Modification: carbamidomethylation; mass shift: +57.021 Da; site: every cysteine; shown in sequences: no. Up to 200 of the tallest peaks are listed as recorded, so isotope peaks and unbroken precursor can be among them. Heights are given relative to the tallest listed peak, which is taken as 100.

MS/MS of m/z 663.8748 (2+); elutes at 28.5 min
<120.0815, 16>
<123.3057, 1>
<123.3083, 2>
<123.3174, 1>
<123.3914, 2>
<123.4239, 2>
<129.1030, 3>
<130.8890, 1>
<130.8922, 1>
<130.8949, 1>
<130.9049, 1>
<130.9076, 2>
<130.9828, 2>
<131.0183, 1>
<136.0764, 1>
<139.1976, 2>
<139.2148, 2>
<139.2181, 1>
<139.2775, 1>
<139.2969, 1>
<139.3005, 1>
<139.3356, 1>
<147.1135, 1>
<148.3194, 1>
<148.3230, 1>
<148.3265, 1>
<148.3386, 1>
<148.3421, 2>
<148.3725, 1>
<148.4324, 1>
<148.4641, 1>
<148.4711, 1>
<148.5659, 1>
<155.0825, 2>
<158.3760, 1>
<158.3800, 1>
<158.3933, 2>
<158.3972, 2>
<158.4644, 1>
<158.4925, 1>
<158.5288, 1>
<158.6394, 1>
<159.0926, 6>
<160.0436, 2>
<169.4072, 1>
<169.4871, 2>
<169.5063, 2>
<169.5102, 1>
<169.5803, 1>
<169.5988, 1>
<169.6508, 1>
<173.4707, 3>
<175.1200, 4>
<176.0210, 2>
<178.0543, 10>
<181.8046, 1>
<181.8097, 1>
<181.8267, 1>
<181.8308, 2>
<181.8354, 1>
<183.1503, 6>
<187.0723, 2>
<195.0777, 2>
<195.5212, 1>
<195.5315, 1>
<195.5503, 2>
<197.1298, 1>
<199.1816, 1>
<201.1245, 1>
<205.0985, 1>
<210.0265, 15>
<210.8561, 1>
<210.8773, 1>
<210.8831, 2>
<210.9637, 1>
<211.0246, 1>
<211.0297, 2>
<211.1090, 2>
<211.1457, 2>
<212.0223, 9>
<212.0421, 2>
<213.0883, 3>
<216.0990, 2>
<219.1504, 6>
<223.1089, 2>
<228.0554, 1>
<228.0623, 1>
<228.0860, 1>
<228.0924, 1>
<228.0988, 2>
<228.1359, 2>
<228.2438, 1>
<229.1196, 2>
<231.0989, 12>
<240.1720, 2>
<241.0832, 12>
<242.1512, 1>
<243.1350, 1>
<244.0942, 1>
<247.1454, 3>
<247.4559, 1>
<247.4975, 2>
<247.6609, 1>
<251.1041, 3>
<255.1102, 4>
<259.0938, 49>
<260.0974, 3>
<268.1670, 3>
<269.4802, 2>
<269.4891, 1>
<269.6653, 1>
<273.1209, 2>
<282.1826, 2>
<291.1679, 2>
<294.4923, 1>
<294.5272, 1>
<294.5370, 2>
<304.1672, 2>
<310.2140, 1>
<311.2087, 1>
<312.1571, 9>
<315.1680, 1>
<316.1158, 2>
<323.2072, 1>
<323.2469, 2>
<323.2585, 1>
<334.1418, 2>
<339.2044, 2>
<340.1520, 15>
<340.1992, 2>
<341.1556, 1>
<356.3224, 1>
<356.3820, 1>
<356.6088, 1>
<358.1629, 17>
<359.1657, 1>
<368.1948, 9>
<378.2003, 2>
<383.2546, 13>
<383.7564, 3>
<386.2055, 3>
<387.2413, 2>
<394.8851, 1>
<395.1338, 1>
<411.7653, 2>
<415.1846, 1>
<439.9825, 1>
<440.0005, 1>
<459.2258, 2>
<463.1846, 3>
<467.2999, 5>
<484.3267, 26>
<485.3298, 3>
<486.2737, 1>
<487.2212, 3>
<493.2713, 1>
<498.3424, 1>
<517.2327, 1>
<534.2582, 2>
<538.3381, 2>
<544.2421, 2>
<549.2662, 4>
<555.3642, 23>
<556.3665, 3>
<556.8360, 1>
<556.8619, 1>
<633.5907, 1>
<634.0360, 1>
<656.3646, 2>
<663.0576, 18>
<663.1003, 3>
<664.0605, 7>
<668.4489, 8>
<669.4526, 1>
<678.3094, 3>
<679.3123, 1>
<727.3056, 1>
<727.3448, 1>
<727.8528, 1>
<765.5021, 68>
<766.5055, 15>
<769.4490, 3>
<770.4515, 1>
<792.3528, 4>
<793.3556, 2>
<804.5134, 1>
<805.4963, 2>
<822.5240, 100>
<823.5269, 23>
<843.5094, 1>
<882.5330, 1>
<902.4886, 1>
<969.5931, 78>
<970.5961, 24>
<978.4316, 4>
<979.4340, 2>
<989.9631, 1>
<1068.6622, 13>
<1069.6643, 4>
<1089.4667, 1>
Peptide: EEVFGPIAPVLR
Reliability: 0.99
Formula: C62H99N15O17; Calculated monoisotopic mass: 1325.7343 Da; Intensity explained: 65%; Bonds covered: 8 of 11; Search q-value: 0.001; Organism: Kuenenia stuttgartiensis; Neutral mass: 1325.735 Da; Order taken from the database: P9-L11
Fragment ions:
F immonium 120.0815
int GP 155.0825
y1 175.1200
int PI-CO 183.1503
int PV 197.1298
int EV-CO 201.1245
int FG 205.0985
int EV-H2O 211.1090
int PI 211.1457
int VF-CO 219.1504
int EV 229.1196
a2 231.0989
b2-H2O 241.0832
int VF 247.1454
b2 259.0938
b2 M+1 260.0974
int GPI 268.1670
int PIA 282.1826
int VFG 304.1672
int PVL 310.2140
int GPIA 339.2044
b3-H2O 340.1520
b3-H2O M+1 341.1556
b3 358.1629
b3 M+1 359.1657
y7^2 383.2546
y7^2 M+1 383.7564
y8^2 411.7653
y4-NH3 467.2999
y4 484.3267
y4 M+1 485.3298
b4-H2O 487.2212
y5-NH3 538.3381
b5-H2O 544.2421
y5 555.3642
y5 M+1 556.3665
y6 668.4489
y6 M+1 669.4526
y7 765.5021
y7 M+1 766.5055
y8-NH3 805.4963
y8 822.5240
y8 M+1 823.5269
y9 969.5931
y9 M+1 970.5961
y10 1068.6622
y10 M+1 1069.6643

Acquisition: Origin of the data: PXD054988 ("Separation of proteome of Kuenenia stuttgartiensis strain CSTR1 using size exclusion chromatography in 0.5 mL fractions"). Biological source: Candidatus Kuenenia stuttgartensis. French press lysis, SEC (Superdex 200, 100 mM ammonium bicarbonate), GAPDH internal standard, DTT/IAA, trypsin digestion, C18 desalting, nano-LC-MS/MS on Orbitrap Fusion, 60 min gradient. Sample conditions: run type: fraction series; strain: CSTR1; material: cell extract; extract: size exclusion fraction F17 (0.5 mL); fraction: F17. Peptides were generated by digestion with trypsin. The mass spectrometer used was Orbitrap Fusion, with HCD as the fragmentation method.